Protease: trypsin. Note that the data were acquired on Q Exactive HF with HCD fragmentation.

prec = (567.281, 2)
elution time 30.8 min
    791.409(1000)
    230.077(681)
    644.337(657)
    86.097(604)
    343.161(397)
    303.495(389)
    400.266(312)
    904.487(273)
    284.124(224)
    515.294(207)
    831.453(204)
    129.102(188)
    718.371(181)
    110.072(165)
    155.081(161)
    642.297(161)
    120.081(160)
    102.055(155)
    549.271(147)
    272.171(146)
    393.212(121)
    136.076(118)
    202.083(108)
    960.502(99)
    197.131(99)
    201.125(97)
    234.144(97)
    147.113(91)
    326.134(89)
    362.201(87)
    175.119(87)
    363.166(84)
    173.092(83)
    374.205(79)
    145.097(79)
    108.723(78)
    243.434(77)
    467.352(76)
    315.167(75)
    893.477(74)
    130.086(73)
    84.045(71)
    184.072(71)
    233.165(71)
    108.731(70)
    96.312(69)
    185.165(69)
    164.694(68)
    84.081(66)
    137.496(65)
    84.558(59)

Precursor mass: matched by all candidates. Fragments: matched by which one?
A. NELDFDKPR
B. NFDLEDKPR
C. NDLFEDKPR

Best fit: C
b and y ions that find a matching peak: 4 for A, 5 for B and 9 for C.

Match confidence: almost certain, 99%
Peak annotations:
- Imm-E-H2O, 84.045
- Imm-K-NH3, 84.081
- Imm-L/I, 86.097
- Imm-E, 102.055
- Imm-F, 120.081
- y1, 175.119
- a2, 202.083
- b2, 230.077
- y2, 272.171
- a3, 315.167
- b3-NH3, 326.134
- b3, 343.161
- y3, 400.266
- y4, 515.294
- y5, 644.337
- y6, 791.409
- y7, 904.487